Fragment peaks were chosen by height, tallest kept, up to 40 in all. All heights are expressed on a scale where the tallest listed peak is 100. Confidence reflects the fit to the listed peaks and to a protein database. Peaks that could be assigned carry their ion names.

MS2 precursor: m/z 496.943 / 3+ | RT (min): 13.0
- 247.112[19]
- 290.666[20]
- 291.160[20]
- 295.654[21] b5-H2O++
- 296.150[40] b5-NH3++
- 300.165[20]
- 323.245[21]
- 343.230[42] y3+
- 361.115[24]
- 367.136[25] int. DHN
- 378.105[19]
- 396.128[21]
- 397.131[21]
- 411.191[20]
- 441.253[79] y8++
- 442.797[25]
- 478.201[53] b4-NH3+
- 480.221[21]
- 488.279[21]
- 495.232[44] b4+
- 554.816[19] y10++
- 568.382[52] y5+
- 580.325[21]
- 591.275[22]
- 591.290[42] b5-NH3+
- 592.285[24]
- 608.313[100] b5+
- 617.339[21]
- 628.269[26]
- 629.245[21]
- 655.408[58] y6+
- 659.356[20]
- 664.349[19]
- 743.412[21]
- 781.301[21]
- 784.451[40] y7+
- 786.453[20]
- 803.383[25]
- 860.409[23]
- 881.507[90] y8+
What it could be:
  KDHNIPESPKPVK, probability 99%
Modifications: none
Chemical formula: C66H109N19O20
Calculated monoisotopic mass: 1487.8096 Da
Share of listed intensity explained: 56%
Protein match: Isoform 5 of Myosin-10 (MYH10, P35580-5)
Protein's organism: Homo sapiens
Measured neutral mass: 1487.807 Da

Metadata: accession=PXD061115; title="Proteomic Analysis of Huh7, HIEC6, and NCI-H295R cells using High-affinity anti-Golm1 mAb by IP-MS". Species of origin: Homo sapiens. Sample conditions: strain: NCI-H295R; treatment: control IgG pull-down; extract: immunoprecipitation. The protease here was trypsin. The measurements were made on Bruker Daltonics timsTOF series.